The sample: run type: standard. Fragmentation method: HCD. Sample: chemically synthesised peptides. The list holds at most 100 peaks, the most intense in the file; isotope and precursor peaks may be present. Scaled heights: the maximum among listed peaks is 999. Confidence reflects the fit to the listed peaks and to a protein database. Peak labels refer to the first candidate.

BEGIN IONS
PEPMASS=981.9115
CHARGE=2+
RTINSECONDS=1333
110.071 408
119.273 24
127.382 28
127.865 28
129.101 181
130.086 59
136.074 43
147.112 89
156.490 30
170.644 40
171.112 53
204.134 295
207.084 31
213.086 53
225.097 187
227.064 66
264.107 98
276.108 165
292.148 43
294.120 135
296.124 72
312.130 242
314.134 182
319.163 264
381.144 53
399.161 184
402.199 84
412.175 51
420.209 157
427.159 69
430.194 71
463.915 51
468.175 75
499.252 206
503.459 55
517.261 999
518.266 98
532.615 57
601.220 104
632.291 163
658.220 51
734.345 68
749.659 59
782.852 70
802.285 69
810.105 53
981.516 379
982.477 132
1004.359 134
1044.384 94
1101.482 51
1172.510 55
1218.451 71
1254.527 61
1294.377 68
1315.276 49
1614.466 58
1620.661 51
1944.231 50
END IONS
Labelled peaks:
147.112 → y1
204.134 → y2
319.163 → y3
420.209 → y4
517.261 → y5
632.291 → y6
312.130 → b3
399.161 → b4
601.220 → b6
802.285 → b9
1004.359 → b11
1218.451 → b13
129.101 → y1-H2O
130.086 → y1-NH3
402.199 → y4-H2O
499.252 → y5-H2O
294.120 → b3-H2O
213.086 → int DP
225.097 → int SH
296.124 → int DPT-H2O
314.134 → int DPT
427.159 → int HSSD
110.071 → H immonium
518.266 → y5 13C
Sequence: SSHSSDSGGSDVDLDPTDGK
P(correct): 0.99
Molecular formula: C76H119N23O38
Explained intensity: 65%
Backbone bonds with an ion: 12 of 19